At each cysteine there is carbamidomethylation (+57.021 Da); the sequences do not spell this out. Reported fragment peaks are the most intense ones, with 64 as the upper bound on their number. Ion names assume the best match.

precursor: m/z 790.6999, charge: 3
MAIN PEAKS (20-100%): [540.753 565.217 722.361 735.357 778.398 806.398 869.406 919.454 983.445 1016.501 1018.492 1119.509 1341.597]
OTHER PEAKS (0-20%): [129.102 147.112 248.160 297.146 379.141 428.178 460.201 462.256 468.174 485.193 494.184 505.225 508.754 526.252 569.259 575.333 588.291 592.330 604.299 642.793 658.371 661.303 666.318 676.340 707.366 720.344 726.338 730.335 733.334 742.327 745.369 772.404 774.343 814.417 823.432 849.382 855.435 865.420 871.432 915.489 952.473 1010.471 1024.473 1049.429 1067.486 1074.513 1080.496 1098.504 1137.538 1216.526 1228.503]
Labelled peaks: 147.112 (y1), 248.160 (y2), 462.256 (y4), 575.333 (y5), 722.361 (y6), 869.406 (y7), 983.445 (y8), 1080.496 (y9), 540.753 (y9++), 1137.538 (y10), 569.259 (y10++), 588.291 (b4), 735.357 (b5), 806.398 (b6), 1018.492 (b8), 1119.509 (b9), 129.102 (y1-H2O), 658.371 (y6-CH4SO), 919.454 (y8-CH4SO), 1016.501 (y9-CH4SO), 508.754 (y9-CH4SO++), 774.343 (y14-NH3++), 1216.526 (b10-NH3), 742.327 (b13-H2O++), 707.366 (a5), 778.398 (a6), 379.141 (internal-CFA), 428.178 (internal-PDTN), 460.201 (internal-IWC), 485.193 (internal-PDTNG), 494.184 (internal-WCF), 565.217 (internal-WCFA)
Proposed sequence: KIWCFAPDTNGPNM[+15.9949]M[+15.9949]IDVTK
Confidence: 99%
PTMs: oxidation on M14 and oxidation on M15; Chemical formula: C103H160N26O32S3; Theoretical neutral mass: 2369.0854 Da; Precursor mass error: -3.2 ppm; Bond coverage: 14 of 19; Neutral mass: 2369.078 Da

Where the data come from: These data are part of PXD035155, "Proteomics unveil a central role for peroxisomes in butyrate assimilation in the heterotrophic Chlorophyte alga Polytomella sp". The sample was sourced from Polytomella sp. SAG 198.80. Digestion: trypsin. Run on Q Exactive HF.